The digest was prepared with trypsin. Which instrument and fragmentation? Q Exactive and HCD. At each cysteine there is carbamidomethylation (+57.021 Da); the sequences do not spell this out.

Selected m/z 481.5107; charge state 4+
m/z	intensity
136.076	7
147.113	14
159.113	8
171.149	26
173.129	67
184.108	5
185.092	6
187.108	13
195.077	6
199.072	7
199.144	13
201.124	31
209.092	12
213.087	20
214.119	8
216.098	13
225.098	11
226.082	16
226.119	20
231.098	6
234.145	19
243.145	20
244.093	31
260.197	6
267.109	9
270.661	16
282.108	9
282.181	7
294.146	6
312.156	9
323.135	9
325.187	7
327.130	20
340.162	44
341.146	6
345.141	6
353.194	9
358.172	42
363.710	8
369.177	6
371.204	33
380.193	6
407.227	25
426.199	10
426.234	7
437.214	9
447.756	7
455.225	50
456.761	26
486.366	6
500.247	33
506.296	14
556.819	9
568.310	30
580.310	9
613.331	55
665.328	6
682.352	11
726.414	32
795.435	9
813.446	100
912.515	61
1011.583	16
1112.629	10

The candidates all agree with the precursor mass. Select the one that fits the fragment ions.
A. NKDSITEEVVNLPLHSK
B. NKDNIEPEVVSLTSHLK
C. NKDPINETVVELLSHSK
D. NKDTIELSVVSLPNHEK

Option C. Matched b and y ions by option: 5 for A, 7 for B, 16 for C and 3 for D.

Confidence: 99%
Annotation:
* 147.113 = y1
* 234.145 = y2
* 371.204 = y3
* 813.446 = y7
* 407.227 = y7++
* 912.515 = y8
* 456.761 = y8++
* 1011.583 = y9
* 506.296 = y9++
* 1112.629 = y10
* 556.819 = y10++
* 243.145 = b2
* 358.172 = b3
* 455.225 = b4
* 568.310 = b5
* 682.352 = b6
* 353.194 = y3-H2O
* 795.435 = y7-H2O
* 447.756 = y8-H2O++
* 226.119 = b2-NH3
* 340.162 = b3-H2O
* 341.146 = b3-NH3
* 437.214 = b4-H2O
* 665.328 = b6-NH3
* 171.149 = internal VV-CO
* 173.129 = internal TV-CO
* 185.092 = internal DP-CO
* 199.144 = internal VV
* 201.124 = internal TV
* 213.087 = internal DP
* 216.098 = internal NE-CO
* 225.098 = internal SH
* 226.082 = internal NE-H2O
* 231.098 = internal ET
* 244.093 = internal NE
* 325.187 = internal PIN
* 327.130 = internal NET-H2O
* 345.141 = internal NET